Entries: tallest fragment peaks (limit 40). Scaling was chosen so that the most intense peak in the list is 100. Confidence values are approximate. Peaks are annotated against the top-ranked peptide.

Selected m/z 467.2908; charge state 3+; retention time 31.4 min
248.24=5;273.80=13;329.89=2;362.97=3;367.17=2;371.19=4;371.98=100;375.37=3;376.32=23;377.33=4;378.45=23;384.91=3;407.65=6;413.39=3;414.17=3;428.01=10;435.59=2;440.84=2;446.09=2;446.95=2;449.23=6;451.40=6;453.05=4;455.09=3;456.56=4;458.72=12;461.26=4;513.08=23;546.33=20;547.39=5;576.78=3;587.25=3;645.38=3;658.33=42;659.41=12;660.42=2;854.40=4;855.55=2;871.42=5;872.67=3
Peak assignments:
371.98: y4^2
658.33: b4
513.08: b7^2
376.32: y1
378.45: b5^2
546.33: y2
273.80: y2^2
659.41: b4 13C
428.01: b6^2
547.39: y2 13C
377.33: y1 13C
854.40: b6
587.25: b3
645.38: y3
329.89: b4^2
855.55: b6 13C
Match: (tmt)-VEEAPVK(ac)K(tmt) (99%)
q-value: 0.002 | From protein: Biorientation of chromosomes in cell division protein 1-like 1 (BOD1L1, Q8NFC6) | Position in protein: 3041-3048 | Species: Homo sapiens

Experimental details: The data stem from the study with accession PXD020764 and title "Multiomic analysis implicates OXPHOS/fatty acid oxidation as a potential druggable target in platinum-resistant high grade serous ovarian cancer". Biological source: Homo sapiens. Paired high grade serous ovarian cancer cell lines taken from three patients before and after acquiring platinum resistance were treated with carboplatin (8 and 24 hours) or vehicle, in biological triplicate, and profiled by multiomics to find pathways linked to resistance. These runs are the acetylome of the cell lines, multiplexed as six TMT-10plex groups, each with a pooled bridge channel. Conditions of this sample: material: cells; health: high grade serous ovarian cancer; extract: acetyl-lysine peptide enrichment (acetylome); multiplexed conditions: cell line pairs (platinum-sensitive and resistant), carboplatin 8 h, 24 h or vehicle, plus bridge channel. The sample was digested using trypsin. Instrument: Orbitrap Fusion, CID. MS2 resolution: low (0.5 m/z tolerance).